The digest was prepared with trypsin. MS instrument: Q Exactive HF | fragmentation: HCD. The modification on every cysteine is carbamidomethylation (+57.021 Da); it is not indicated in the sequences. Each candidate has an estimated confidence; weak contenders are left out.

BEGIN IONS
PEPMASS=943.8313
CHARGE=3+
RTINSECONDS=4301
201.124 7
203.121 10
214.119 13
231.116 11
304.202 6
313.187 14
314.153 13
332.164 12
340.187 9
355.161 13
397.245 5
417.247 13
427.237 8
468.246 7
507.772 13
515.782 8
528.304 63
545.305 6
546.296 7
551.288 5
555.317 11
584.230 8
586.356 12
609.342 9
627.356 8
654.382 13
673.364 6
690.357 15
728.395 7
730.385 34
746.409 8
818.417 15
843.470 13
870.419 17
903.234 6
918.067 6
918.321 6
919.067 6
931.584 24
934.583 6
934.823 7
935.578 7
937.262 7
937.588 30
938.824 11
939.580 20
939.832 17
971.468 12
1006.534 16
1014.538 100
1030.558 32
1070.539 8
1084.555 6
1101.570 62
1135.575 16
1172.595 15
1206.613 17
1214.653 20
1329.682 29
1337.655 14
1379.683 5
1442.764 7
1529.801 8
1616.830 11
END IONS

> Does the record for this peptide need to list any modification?
None.

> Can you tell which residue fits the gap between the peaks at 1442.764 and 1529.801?
The gap amounts to 87.037; the matching residue is serine (S) at residue mass 87.032.

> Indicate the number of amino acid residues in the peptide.
It has 25 residues.

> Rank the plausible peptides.
MVTITVTPEQLSSLDLSPVQSWLER
Probability: 99%

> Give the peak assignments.
y8: 1014.538
y9: 1101.570
y11: 1329.682
y10: 1214.653
y5: 690.357
y6: 818.417
b8: 843.470
internal-PEQ: 355.161
b3-18: 314.153
y8(2+): 507.772
y3: 417.247
b3: 332.164
y14: 1616.830
b2: 231.116
a2: 203.121
b4-18: 427.237
b6-18: 627.356
y13: 1529.801
b7: 746.409
b5: 546.296
internal-PEQL: 468.246
y12: 1442.764
b7-18: 728.395
internal-VT: 201.124
y9(2+): 551.288
internal-LSPV: 397.245
Likely co-fragmented peptide: VNVIEVPNADADAALMAEYIGQQLER/3 at m/z 943.81, with b2 214.119, b3 313.187, y4 545.305, b5 555.317, b6 654.382, y5 673.364, y6 730.385, y8 1006.534, y9 1135.575, y10 1206.613, y11 1337.655, b14 1379.683